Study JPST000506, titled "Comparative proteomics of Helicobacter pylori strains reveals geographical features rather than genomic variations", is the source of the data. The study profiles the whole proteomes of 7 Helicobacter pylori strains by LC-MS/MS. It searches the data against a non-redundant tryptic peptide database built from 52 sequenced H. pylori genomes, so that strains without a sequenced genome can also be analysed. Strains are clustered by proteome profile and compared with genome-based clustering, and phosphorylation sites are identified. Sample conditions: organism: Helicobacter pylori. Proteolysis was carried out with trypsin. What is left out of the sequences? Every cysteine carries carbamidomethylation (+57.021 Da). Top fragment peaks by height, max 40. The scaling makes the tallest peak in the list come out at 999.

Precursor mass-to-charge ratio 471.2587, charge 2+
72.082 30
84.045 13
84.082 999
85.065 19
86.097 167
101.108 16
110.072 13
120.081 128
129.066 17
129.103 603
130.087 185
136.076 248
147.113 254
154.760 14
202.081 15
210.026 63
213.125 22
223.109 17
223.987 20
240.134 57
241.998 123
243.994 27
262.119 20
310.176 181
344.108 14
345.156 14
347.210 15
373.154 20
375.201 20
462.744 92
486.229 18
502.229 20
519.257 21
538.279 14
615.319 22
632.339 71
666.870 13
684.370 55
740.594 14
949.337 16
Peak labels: y1+ = 147.113, y2+ = 310.176, y6+ = 684.370, b5+ = 519.257, b6+ = 632.339, y1-H2O+ = 129.103, y1-NH3+ = 130.087, b2-H2O+ = 240.134, b5-NH3+ = 502.229, b6-NH3+ = 615.319, a1+ = 101.108, p-NH3++ = 462.744, int. GGF = 262.119, int. GGFL = 375.201, Imm-E-H2O = 84.045, Imm-K-NH3 = 84.082, Imm-L/I = 86.097, Imm-F = 120.081, Imm-Y = 136.076
Likeliest peptide: KEGGFLYK (99%)
PTMs: none